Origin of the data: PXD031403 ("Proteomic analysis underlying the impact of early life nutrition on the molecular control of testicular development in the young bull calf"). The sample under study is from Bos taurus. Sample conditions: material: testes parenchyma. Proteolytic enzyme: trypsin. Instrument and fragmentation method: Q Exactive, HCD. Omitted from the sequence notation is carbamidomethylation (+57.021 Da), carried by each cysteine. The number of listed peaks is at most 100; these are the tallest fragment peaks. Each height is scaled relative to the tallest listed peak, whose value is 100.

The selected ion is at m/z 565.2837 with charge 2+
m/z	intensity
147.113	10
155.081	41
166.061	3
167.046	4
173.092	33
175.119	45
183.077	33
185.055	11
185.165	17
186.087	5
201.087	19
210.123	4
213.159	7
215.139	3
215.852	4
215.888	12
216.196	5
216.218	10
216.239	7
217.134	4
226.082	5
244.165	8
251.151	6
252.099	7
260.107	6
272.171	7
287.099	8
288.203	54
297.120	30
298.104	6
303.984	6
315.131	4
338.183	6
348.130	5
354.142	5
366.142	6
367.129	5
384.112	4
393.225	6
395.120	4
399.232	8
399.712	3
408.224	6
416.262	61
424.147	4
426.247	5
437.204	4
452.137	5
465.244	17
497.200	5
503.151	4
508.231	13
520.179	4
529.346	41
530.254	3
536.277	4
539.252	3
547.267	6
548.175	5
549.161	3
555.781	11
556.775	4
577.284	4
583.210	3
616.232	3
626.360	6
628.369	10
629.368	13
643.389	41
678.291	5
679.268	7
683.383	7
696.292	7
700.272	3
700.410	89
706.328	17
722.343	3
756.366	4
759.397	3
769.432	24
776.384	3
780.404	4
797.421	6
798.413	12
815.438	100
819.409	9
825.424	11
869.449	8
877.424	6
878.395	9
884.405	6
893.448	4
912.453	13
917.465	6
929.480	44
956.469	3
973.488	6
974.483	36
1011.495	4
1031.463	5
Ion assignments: y1+ at 175.119, y2+ at 288.203, y3+ at 416.262, y4+ at 529.346, y5+ at 643.389, y6+ at 700.410, y7+ at 815.438, y7++ at 408.224, y8+ at 929.480, y8++ at 465.244, b2+ at 201.087, b3+ at 315.131, y3-NH3+ at 399.232, y5-NH3+ at 626.360, y6-NH3+ at 683.383, y7-NH3+ at 798.413, y7-NH3++ at 399.712, y8-NH3+ at 912.453, b2-H2O+ at 183.077, b3-H2O+ at 297.120, b3-NH3+ at 298.104, b6-H2O+ at 583.210, b7-H2O+ at 696.292, a2+ at 173.092, precursor-NH3++ at 556.775, internal AN at 186.087, internal NN(deam)G at 287.099
Likeliest peptide: EANN(deam)GNLQLR (99%)
Calculated monoisotopic mass: 1128.5524 Da
Mass error: +0.4 ppm
Backbone bonds with an ion: 8 of 9
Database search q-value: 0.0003
Neutral mass: 1128.553 Da